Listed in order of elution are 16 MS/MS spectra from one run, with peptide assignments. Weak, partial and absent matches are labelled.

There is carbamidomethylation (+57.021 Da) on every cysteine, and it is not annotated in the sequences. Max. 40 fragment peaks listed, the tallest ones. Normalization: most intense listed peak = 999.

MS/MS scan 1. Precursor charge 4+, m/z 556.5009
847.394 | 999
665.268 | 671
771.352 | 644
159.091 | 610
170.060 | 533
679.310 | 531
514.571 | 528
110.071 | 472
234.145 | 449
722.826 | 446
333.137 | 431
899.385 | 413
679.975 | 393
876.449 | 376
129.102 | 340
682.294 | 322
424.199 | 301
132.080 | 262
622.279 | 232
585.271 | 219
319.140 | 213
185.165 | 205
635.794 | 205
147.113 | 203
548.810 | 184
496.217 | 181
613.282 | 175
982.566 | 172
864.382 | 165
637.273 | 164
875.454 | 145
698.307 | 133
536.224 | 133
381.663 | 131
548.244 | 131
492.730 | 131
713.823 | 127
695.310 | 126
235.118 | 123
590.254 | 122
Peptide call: WATHGEPSSTNAHPHYSESK
ID confidence: 0.99
PTMs: none
Monoisotopic mass: 2221.9777 Da
From protein: Glutamine--fructose-6-phosphate aminotransferase [isomerizing] (glmS, A0A1P8JKJ2)
Taxon: Prevotella intermedia
Stretches of unproven order: W1-T3, G5-E6, N11-A12, P14-H15, Y16-E18
Interpreted peaks:
| m/z | ion |
|---|---|
| 847.394 | y7 |
| 771.352 | y14^2 |
| 159.091 | imm. W |
| 679.310 | y12^2 |
| 514.571 | y14^3 |
| 110.071 | imm. H |
| 234.145 | y2 |
| 722.826 | y13^2 |
| 129.102 | y1-18 |
| 682.294 | b6 |
| 424.199 | y7^2 |
| 622.279 | y17^3 |
| 585.271 | y10^2 |
| 635.794 | y11^2 |
| 147.113 | y1 |
| 613.282 | y5 |
| 864.382 | y16^2 |
| 492.730 | y8^2 |
| 713.823 | y13-18^2 |
| 235.118 | int(HP) |

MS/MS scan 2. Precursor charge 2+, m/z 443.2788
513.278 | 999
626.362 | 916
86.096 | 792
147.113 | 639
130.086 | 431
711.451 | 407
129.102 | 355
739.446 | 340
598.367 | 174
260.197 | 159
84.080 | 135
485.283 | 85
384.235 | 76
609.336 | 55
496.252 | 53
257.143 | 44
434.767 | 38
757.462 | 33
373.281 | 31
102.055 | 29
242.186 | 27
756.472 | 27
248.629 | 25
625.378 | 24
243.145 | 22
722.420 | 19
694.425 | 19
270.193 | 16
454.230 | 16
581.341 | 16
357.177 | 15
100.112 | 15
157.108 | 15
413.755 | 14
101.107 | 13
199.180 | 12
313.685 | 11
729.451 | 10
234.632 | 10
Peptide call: RLNELIK
ID confidence: 0.99
PTMs: none
Monoisotopic mass: 884.5444 Da
From protein: tRNA-2-methylthio-N(6)-dimethylallyladenosine synthase (miaB, A0A2D3LI31)
Taxon: Prevotella intermedia
Stretches of unproven order: none
Interpreted peaks:
| m/z | ion |
|---|---|
| 513.278 | b4 |
| 626.362 | b5 |
| 86.096 | imm. L/I |
| 147.113 | y1 |
| 130.086 | y1-17 |
| 711.451 | a6 |
| 129.102 | y1-18 |
| 739.446 | b6 |
| 598.367 | a5 |
| 260.197 | y2 |
| 84.080 | imm. K-17 |
| 485.283 | a4 |
| 384.235 | b3 |
| 609.336 | b5-17 |
| 496.252 | b4-17 |
| 257.143 | b4^2 |
| 434.767 | precursor-17^2 |
| 373.281 | y3 |
| 102.055 | imm. E |
| 242.186 | y2-18 |
| 248.629 | b4-17^2 |
| 722.420 | b6-17 |
| 270.193 | b2 |
| 357.177 | int(LNE) |
| 101.107 | imm. K |
| 313.685 | b5^2 |
| 729.451 | y6 |

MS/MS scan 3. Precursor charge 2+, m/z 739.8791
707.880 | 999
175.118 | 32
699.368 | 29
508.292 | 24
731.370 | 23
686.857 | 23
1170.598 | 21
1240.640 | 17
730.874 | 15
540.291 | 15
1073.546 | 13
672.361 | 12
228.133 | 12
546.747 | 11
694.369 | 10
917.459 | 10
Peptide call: VQGDRFQNM[Oxidation]VIR
ID confidence: 0.90
PTMs: oxidation on M9
Monoisotopic mass: 1477.7460 Da
Stretches of unproven order: V1-Q2, G3-D4, R5-M9, V10-I11
Interpreted peaks:
| m/z | ion |
|---|---|
| 707.880 | precursor-64^2 |
| 175.118 | y1 |
| 508.292 | y8-64^2 |
| 731.370 | precursor-17^2 |
| 1240.640 | b11-64 |
| 730.874 | precursor-18^2 |
| 540.291 | y8^2 |
| 228.133 | b2 |
| 546.747 | b9^2 |

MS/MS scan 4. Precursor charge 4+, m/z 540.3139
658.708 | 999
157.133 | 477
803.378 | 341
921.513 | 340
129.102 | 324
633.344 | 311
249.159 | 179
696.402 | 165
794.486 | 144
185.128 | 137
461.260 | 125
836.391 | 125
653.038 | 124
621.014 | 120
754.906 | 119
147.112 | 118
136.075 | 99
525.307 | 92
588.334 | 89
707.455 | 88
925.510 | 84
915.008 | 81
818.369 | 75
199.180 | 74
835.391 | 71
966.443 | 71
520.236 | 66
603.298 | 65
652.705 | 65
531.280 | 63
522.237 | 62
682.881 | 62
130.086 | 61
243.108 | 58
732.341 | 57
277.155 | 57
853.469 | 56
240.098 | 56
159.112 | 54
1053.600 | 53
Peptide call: ALLRPVGSVSEKPHVAQLEK
ID confidence: 0.99
PTMs: none
Monoisotopic mass: 2157.2270 Da
Stretches of unproven order: R4-V6, S10-E11, P13-V15, A16-E19
Interpreted peaks:
| m/z | ion |
|---|---|
| 658.708 | y18^3 |
| 157.133 | a2 |
| 921.513 | y8 |
| 129.102 | y1-18 |
| 633.344 | y11^2 |
| 696.402 | y19^3 |
| 794.486 | b8 |
| 185.128 | b2 |
| 461.260 | y8^2 |
| 621.014 | y17^3 |
| 754.906 | y14^2 |
| 147.112 | y1 |
| 525.307 | y9^2 |
| 588.334 | y5 |
| 707.455 | b7 |
| 682.881 | y12^2 |
| 130.086 | y1-17 |

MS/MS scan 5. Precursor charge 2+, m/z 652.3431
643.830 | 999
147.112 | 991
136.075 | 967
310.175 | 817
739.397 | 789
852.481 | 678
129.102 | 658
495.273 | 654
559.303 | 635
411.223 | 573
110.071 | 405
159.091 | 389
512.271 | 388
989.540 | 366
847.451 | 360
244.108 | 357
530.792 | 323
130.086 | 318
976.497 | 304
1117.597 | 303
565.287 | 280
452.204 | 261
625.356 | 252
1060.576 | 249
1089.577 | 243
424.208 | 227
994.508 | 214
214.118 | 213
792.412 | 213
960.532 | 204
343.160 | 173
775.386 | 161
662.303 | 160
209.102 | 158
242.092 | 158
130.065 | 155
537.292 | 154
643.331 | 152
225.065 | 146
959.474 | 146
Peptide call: WGAHLNLTTYK
ID confidence: 0.99
PTMs: none
Monoisotopic mass: 1302.6721 Da
Stretches of unproven order: none
Interpreted peaks:
| m/z | ion |
|---|---|
| 643.830 | precursor-17^2 |
| 147.112 | y1 |
| 136.075 | imm. Y |
| 310.175 | y2 |
| 739.397 | y6 |
| 852.481 | y7 |
| 129.102 | y1-18 |
| 495.273 | y8^2 |
| 559.303 | y10^2 |
| 411.223 | y3 |
| 110.071 | imm. H |
| 159.091 | imm. W |
| 512.271 | y4 |
| 989.540 | y8 |
| 244.108 | b2 |
| 530.792 | y9^2 |
| 130.086 | y1-17 |
| 976.497 | b9-18 |
| 1117.597 | y10 |
| 565.287 | b5 |
| 452.204 | b4 |
| 625.356 | y5 |
| 1060.576 | y9 |
| 424.208 | a4 |
| 994.508 | b9 |
| 792.412 | b7 |
| 775.386 | b7-17 |
| 662.303 | b6-17 |
| 209.102 | int(AH) |
| 537.292 | a5 |
| 643.331 | precursor-18^2 |
Further peaks fit a co-eluting peptide: VNELDIQTTAAK, 2+, precursor 651.85. Ions: b2 214.118, b3 343.160, y8 847.451, y9 960.532, y10 1089.577

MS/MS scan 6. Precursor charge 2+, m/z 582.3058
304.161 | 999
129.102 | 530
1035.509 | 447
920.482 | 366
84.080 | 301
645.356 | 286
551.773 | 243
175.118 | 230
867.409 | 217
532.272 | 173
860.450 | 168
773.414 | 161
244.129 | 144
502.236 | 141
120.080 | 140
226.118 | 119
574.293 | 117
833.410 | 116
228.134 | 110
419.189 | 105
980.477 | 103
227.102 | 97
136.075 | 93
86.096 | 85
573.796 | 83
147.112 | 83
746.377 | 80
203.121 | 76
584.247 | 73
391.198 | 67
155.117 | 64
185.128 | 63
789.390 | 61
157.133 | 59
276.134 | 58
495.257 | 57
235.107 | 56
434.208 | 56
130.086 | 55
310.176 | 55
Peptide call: KDFQLLDER
ID confidence: 0.99
PTMs: none
Monoisotopic mass: 1162.5982 Da
Stretches of unproven order: none
Interpreted peaks:
| m/z | ion |
|---|---|
| 304.161 | y2 |
| 1035.509 | y8 |
| 920.482 | y7 |
| 84.080 | imm. K-17 |
| 645.356 | y5 |
| 175.118 | y1 |
| 532.272 | y4 |
| 860.450 | b7 |
| 773.414 | y6 |
| 244.129 | b2 |
| 120.080 | imm. F |
| 226.118 | b2-18 |
| 574.293 | precursor-17^2 iso1 |
| 419.189 | y3 |
| 227.102 | b2-17 |
| 86.096 | imm. L/I |
| 573.796 | precursor-17^2 |
| 391.198 | b3 |
| 276.134 | int(FQ) |

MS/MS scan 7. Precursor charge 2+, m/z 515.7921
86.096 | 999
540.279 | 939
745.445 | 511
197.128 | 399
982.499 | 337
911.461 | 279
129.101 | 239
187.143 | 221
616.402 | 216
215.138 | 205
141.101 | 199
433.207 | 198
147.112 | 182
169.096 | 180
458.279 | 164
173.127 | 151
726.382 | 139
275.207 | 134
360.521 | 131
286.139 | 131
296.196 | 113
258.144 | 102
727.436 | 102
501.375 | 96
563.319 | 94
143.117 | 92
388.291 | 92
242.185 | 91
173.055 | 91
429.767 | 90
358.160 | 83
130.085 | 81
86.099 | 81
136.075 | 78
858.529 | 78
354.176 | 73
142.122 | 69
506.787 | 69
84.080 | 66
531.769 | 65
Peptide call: DGLEDILKK
ID confidence: 0.99
PTMs: none
Monoisotopic mass: 1029.5706 Da
Stretches of unproven order: none
Interpreted peaks:
| m/z | ion |
|---|---|
| 86.096 | imm. L/I |
| 745.445 | y6 |
| 129.101 | y1-18 |
| 616.402 | y5 |
| 147.112 | y1 |
| 458.279 | y8^2 |
| 275.207 | y2 |
| 286.139 | b3 |
| 258.144 | a3 |
| 727.436 | y6-18 |
| 501.375 | y4 |
| 388.291 | y3 |
| 242.185 | int(LK) |
| 173.055 | b2 |
| 429.767 | y7^2 |
| 358.160 | int(LED) |
| 130.085 | y1-17 |
| 858.529 | y7 |
| 506.787 | precursor-18^2 |
| 84.080 | imm. K-17 |

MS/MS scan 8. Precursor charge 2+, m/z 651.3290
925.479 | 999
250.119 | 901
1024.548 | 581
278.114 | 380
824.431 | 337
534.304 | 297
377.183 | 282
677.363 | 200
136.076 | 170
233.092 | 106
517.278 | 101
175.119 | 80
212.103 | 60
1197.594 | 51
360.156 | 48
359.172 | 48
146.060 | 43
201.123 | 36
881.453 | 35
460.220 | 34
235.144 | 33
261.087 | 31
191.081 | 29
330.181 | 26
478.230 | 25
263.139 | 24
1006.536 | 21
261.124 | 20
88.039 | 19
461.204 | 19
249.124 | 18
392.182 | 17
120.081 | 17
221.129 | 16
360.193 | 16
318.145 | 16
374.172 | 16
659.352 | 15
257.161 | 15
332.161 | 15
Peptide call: NYFTVEPYIR
ID confidence: 0.90
PTMs: none
Monoisotopic mass: 1300.6452 Da
From protein: Outer membrane protein beta-barrel domain-containing protein (CUB97_03415, A0A2M8M872)
Taxon: Prevotella intermedia
Stretches of unproven order: N1-Y2, F3-V5, E6-I9
Interpreted peaks:
| m/z | ion |
|---|---|
| 250.119 | a2 |
| 1024.548 | y8 |
| 278.114 | b2 |
| 677.363 | y5 |
| 136.076 | imm. Y |
| 175.119 | y1 |
| 201.123 | int(TV) |
| 261.087 | b2-17 |
| 330.181 | y5-18^2 |
| 1006.536 | y8-18 |
| 261.124 | int(PY) |
| 249.124 | int(FT) |
| 120.081 | imm. F |
| 221.129 | int(FT-28) |
| 659.352 | y5-18 |

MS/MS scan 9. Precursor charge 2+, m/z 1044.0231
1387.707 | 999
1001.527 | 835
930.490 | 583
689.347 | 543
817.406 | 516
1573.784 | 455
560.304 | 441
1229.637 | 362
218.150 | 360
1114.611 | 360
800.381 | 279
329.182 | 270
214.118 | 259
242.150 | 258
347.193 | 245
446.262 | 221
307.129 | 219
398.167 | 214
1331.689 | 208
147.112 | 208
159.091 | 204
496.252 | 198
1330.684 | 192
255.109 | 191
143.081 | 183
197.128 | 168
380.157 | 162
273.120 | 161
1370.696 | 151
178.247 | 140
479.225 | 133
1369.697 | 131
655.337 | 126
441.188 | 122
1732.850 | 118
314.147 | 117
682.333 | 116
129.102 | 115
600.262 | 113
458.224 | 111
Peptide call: AAVNGTWGTDIALQENVEAK
ID confidence: 0.99
PTMs: none
Monoisotopic mass: 2086.0331 Da
Stretches of unproven order: N4-T6
Interpreted peaks:
| m/z | ion |
|---|---|
| 1387.707 | y13 |
| 1001.527 | y9 |
| 930.490 | y8 |
| 689.347 | y6 |
| 817.406 | y7 |
| 1573.784 | y14 |
| 560.304 | y5 |
| 1229.637 | y11 |
| 218.150 | y2 |
| 1114.611 | y10 |
| 800.381 | y7-17 |
| 329.182 | y3-18 |
| 214.118 | int(VN) |
| 242.150 | b3 |
| 347.193 | y3 |
| 446.262 | y4 |
| 1331.689 | y12 iso1 |
| 147.112 | y1 |
| 159.091 | imm. W |
| 496.252 | b6-18 |
| 1330.684 | y12 |
| 255.109 | int(NGT-18) |
| 143.081 | b2 |
| 273.120 | int(NGT) |
| 1370.696 | y13-18 iso1 |
| 1369.697 | y13-18 |
| 682.333 | b7-18 |
| 129.102 | y1-18 |

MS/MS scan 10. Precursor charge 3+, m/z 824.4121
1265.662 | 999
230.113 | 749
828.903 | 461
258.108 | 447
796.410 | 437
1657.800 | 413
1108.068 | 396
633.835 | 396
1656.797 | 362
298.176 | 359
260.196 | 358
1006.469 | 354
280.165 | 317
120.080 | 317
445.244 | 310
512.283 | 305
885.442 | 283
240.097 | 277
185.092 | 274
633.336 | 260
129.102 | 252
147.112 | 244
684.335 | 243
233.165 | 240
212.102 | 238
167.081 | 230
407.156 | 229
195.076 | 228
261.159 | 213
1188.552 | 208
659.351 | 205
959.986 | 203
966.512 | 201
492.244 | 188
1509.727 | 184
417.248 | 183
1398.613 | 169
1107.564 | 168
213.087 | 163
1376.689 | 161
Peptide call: QEPSLFIFDEPTTGLHFHDIK
ID confidence: 0.99
PTMs: none
Monoisotopic mass: 2470.2169 Da
Stretches of unproven order: Q1-E2, P3-F6, D9-E10, P11-T13, G14-L15, H18-D19
Interpreted peaks:
| m/z | ion |
|---|---|
| 1265.662 | y11 |
| 230.113 | a2 |
| 828.903 | y14^2 |
| 258.108 | b2 |
| 796.410 | y6 |
| 1657.800 | b15-18 |
| 1108.068 | y19^2 iso1 |
| 633.835 | y11^2 iso1 |
| 1656.797 | y14 |
| 298.176 | int(PSL) |
| 260.196 | y2 |
| 280.165 | int(PSL-18) |
| 120.080 | imm. F |
| 445.244 | int(PSLF) |
| 512.283 | y4 |
| 885.442 | y15^2 |
| 240.097 | b2-18 |
| 185.092 | int(PS) |
| 633.336 | y11^2 |
| 129.102 | y1-18 |
| 147.112 | y1 |
| 684.335 | b6-18 |
| 233.165 | int(LF-28) |
| 167.081 | int(PS-18) |
| 261.159 | int(LF) |
| 1188.552 | b10-18 |
| 659.351 | y5 |
| 966.512 | y8 |
| 1509.727 | y13 |
| 1107.564 | y19^2 |
| 1376.689 | y12-18 |

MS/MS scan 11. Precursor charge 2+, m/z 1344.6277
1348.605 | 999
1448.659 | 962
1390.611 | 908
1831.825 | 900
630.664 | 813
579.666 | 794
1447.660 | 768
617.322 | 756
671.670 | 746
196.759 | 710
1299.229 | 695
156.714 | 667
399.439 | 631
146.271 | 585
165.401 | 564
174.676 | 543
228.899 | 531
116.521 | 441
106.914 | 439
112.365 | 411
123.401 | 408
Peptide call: MAADNLQLGNNVVADCCNPIELTR
ID confidence: 0.60
Interpreted peaks:
| m/z | ion |
|---|---|
| 1348.605 | y11 |
| 1448.659 | y12 iso1 |
| 1831.825 | y16 |
| 1447.660 | y12 |

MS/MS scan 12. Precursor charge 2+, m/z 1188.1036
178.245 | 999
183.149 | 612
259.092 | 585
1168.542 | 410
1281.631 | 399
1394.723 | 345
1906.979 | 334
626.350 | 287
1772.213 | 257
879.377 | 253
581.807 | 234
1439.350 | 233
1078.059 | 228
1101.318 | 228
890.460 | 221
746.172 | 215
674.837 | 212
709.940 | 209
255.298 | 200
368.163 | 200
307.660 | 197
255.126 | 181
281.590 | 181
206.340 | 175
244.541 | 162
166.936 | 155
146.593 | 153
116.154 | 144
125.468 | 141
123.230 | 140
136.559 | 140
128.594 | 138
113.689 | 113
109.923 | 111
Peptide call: EEPIPGVTSALIYDNLSSNVEK
ID confidence: 0.90
PTMs: none
Monoisotopic mass: 2374.1904 Da
Stretches of unproven order: P3-I4, P5-A10, Y13-D14, N15-K22
Interpreted peaks:
| m/z | ion |
|---|---|
| 259.092 | b2 |
| 1168.542 | y10 |
| 1281.631 | y11 |
| 1394.723 | y12 |
| 1906.979 | y18 |
| 890.460 | y8 |

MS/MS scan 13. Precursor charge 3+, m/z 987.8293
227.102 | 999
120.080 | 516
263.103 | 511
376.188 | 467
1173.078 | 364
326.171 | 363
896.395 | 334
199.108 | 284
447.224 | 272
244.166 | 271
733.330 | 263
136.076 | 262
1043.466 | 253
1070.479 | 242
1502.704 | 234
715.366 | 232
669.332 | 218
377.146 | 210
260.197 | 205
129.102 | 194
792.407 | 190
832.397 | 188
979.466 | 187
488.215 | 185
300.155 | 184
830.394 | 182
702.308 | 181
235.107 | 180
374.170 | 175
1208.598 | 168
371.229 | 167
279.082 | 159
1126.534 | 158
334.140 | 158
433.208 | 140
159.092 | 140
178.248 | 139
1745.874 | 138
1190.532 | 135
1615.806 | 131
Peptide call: FDIAVAPEFNIELTNKDTIDYYEIK
ID confidence: 0.90
PTMs: none
Monoisotopic mass: 2960.4695 Da
Stretches of unproven order: F1-D2, P7-I19, Y21-E23, I24-K25
Interpreted peaks:
| m/z | ion |
|---|---|
| 120.080 | imm. F |
| 263.103 | b2 |
| 376.188 | b3 |
| 1173.078 | y19^2 |
| 447.224 | b4 |
| 136.076 | imm. Y |
| 715.366 | y5 |
| 260.197 | y2 |
| 129.102 | y1-18 |
| 488.215 | int(PEFN) |
| 300.155 | int(DIA) |
| 830.394 | y6 |
| 235.107 | a2 |
| 374.170 | int(PEF) |
| 1208.598 | y20^2 |
| 371.229 | y3-18 |

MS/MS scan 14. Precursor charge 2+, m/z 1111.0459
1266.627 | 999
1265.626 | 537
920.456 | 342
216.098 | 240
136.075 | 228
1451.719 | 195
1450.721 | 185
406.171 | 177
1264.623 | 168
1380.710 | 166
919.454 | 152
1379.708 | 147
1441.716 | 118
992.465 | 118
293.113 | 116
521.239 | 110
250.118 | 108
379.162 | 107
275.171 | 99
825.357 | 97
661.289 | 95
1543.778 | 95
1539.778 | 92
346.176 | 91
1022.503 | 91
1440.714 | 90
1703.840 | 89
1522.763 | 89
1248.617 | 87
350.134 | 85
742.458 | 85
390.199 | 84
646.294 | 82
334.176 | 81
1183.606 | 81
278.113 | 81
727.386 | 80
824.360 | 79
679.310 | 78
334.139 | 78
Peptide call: NYQLYVEQYYDLLNLNR
ID confidence: 0.90
PTMs: none
Monoisotopic mass: 2220.0851 Da
Stretches of unproven order: N1-Y2, L4-Y5, E7-Q8, Y9-D11, L12-R17
Interpreted peaks:
| m/z | ion |
|---|---|
| 136.075 | imm. Y |
| 406.171 | b3 |
| 1441.716 | y11 iso1 |
| 250.118 | a2 |
| 1539.778 | y12 |
| 1440.714 | y11 |
| 1522.763 | y12-17 |
| 742.458 | y6 |
| 1183.606 | y9 |
| 278.113 | b2 |
Further peaks fit a co-eluting peptide: TNYEGLYIPFTPTSIMDGAK, 2+, precursor 1109.54. Ions: b2 216.098, y3 275.171, b3 379.162, y4 390.199, y5 521.239, y9 919.454, y12 1264.623

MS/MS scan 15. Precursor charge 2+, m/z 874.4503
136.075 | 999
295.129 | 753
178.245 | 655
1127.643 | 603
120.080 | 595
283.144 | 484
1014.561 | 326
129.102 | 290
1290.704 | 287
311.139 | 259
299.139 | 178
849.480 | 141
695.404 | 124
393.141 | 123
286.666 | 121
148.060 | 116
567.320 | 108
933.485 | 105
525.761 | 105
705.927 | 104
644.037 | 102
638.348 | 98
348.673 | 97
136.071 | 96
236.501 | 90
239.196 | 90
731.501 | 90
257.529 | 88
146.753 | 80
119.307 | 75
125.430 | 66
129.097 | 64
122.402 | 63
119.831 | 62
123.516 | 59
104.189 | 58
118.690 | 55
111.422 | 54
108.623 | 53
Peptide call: KPALEGVATFLYYFE
ID confidence: 0.90
PTMs: none
Monoisotopic mass: 1746.8869 Da
Stretches of unproven order: K1-V7, A8-F10
Interpreted peaks:
| m/z | ion |
|---|---|
| 136.075 | imm. Y |
| 295.129 | y2 |
| 1127.643 | b11 |
| 120.080 | imm. F |
| 283.144 | int(YF-28) |
| 1014.561 | b10 |
| 1290.704 | b12 |
| 311.139 | int(YF) |
| 849.480 | b9-18 |
| 695.404 | b7 |
| 148.060 | y1 |

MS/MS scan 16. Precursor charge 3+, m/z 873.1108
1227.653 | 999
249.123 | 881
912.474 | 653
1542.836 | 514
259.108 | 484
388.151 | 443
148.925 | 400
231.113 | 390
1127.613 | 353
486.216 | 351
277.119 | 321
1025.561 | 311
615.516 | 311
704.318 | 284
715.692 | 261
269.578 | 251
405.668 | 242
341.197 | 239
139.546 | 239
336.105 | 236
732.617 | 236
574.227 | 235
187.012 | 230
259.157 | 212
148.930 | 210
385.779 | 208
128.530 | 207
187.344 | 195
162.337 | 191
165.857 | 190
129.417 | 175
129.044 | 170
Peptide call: EFEAGVEEAITTLTTIDSEIAHLK
ID confidence: 0.60
Interpreted peaks:
| m/z | ion |
|---|---|
| 1227.653 | y11 |
| 249.123 | a2 |
| 912.474 | y8 |
| 1542.836 | y14 |
| 259.108 | b2-18 |
| 388.151 | b3-18 |
| 277.119 | b2 |
| 1025.561 | y9 |

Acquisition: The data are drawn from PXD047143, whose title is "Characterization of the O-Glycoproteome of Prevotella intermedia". Derived from Prevotella intermedia ATCC 25611 = DSM 20706. Sample conditions: strain: ATCC 25611. Enzyme used for proteolysis: trypsin. The mass spectrometer was Orbitrap Fusion Lumos.